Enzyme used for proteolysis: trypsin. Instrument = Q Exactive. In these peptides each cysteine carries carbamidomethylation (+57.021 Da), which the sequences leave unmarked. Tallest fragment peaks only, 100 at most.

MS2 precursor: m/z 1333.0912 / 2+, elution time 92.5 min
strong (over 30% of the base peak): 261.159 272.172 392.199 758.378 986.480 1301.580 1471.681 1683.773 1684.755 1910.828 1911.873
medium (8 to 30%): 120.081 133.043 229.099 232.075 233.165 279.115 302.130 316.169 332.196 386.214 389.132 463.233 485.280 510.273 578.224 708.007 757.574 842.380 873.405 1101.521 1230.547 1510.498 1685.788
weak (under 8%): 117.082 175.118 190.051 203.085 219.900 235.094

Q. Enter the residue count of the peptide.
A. It contains 24 residues.

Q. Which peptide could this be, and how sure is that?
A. LFMMACPMPDGLAEDIDSGEVNPR
Est. probability: 98%

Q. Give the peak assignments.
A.
mz,ion
175.118,y1
272.172,y2
386.214,y3
485.280,y4
758.378,y7
873.405,y8
986.480,y9
1101.521,y10
1230.547,y11
1301.580,y12
1471.681,y14
1683.773,y16
842.380,y16++
1911.873,y18
261.159,b2
392.199,b3
233.165,a2
203.085,internal-MA
229.099,internal-PM
232.075,internal-AC
279.115,internal-FM
389.132,internal-CPM
120.081,imm(F)
133.043,imm(C(cam))

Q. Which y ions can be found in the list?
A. y1, y2, y3, y4, y7, y8, y9, y10, y11, y12, y14, y16 and y18.

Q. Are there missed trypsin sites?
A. No missed sites.

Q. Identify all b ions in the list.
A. b2 and b3.

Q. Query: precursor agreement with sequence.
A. m/z (calc) = 1333.0919; error = -0.5 ppm.